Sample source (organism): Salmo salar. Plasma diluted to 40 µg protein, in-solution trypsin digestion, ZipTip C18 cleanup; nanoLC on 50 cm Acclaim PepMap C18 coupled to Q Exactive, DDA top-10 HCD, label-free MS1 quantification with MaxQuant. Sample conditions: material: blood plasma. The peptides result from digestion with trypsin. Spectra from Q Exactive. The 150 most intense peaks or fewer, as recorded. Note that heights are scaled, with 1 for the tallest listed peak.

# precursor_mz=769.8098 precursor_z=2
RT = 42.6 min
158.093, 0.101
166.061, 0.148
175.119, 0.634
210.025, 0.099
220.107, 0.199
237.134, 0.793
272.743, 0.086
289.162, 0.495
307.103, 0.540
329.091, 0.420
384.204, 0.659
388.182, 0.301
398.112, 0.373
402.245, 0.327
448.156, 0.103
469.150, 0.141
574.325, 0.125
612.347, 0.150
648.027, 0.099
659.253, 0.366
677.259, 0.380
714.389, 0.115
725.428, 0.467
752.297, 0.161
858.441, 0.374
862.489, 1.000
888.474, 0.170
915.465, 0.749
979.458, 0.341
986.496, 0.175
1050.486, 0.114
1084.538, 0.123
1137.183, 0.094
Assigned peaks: 175.119 y1, 289.162 y3, 402.245 y4, 574.325 y6, 979.458 y11, 1050.486 y12, 329.091 b3, 158.093 y1-NH3, 714.389 y8-CH4SO, 858.441 y10-CH4SO, 915.465 y11-CH4SO, 986.496 y12-CH4SO, 677.259 y14-NH3²⁺
Best hit: (pyro)-QGC(cam)C(cam)AGGSGM(ox)TALGGR (prob. 90%)
Modifications: cyclisation to pyroglutamate on the N-terminus, carbamidomethylation on C3, carbamidomethylation on C4 and oxidation on M10
Elemental formula: C57H95N21O23S3
Intensity explained: 42%
Cleavages seen: 7 of 15
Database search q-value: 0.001
Neutral mass: 1537.605 Da